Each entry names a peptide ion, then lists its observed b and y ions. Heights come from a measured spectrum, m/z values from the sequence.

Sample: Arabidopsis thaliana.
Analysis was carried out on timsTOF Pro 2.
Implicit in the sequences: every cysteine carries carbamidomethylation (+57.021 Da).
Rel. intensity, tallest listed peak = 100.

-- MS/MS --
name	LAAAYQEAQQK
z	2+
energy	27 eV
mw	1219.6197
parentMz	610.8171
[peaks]
474.267	100 (y4)
1036.506	69 (y9)
965.469	67 (y8)
894.432	66 (y7)
327.203	64 (b4)
275.171	51 (y2)
731.368	39 (y6)
603.310	36 (y5)

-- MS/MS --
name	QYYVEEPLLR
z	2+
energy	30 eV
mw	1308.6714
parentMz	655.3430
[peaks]
756.425	100 (y6)
498.340	70 (y4)
627.382	69 (y5)
455.193	45 (b3)
855.493	30 (y7)
1018.557	30 (y8)

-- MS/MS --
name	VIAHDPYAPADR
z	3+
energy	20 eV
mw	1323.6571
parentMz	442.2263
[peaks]
556.760	100 (y10^2+)
458.236	97 (y4)
529.273	84 (y5)
904.416	74 (y8)
867.436	73 (b8)
633.336	66 (b6)
789.389	50 (y7)
265.140	42 (y5^2+)
536.283	33 (b5)

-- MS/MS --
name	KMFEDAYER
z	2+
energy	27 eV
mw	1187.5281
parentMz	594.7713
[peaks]
929.400	100 (y7)
782.332	58 (y6)
538.262	51 (y4)
722.318	49 (b6)
653.289	43 (y5)
467.225	24 (y3)
407.211	17 (b3)
1060.440	16 (y8)

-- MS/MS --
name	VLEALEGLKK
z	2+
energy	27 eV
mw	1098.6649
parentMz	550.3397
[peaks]
342.202	100 (b3)
445.313	99 (y4)
758.477	97 (y7)
687.440	95 (y6)
887.520	92 (y8)
413.239	75 (b4)
526.324	65 (b5)
712.388	64 (b7)
1000.604	39 (y9)
388.292	35 (y3)
953.567	23 (b9)
574.356	9 (y5)

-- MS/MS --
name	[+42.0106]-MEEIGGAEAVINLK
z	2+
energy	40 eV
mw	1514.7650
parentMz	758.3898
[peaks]
303.101	100 (b2)
432.144	92 (b3)
487.324	92 (y4)
786.472	90 (y7)
602.249	83 (b5)
657.429	63 (y6)
971.552	55 (y10)
1084.636	48 (y11)
374.240	38 (y3)
914.531	16 (y9)

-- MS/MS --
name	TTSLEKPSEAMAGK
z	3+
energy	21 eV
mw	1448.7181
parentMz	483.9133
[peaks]
524.261	100 (y10^2+)
580.803	81 (y11^2+)
624.319	81 (y12^2+)
660.356	77 (b6)
790.376	66 (y8)
275.171	62 (y3)
652.314	48 (b13^2+)
674.842	48 (y13^2+)
1047.514	30 (y10)
395.692	19 (y8^2+)
918.471	17 (y9)

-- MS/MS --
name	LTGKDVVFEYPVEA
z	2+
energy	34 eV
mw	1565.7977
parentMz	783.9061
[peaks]
400.255	100 (b4)
1152.594	77 (b10)
415.219	72 (y4)
614.351	70 (b6)
989.530	45 (b9)
713.419	41 (b7)
860.488	35 (b8)
578.282	30 (y5)
1348.715	23 (b12)

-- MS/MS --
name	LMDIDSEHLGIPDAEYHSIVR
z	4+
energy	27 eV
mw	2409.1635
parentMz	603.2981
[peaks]
593.796	100 (y10^2+)
611.362	64 (y5)
274.187	54 (y2)
452.238	53 (y7^2+)
774.426	51 (y6)
487.756	49 (y8^2+)
474.303	48 (y4)
650.338	47 (y11^2+)
969.471	46 (y17^2+)
754.359	42 (b14^2+)
675.302	40 (b6)
903.468	39 (y7)
868.442	38 (y15^2+)
360.159	34 (b3)
1186.585	33 (y10)
387.271	33 (y3)
911.958	31 (y16^2+)
1356.691	30 (y12)
1469.775	27 (y13)
974.505	26 (y8)
803.920	25 (y14^2+)
1089.532	22 (y9)
735.391	21 (y13^2+)
588.270	21 (b5)
1054.487	19 (b9)
678.849	18 (y12^2+)
941.403	18 (b8)
1111.509	11 (b10)
1026.013	10 (y18^2+)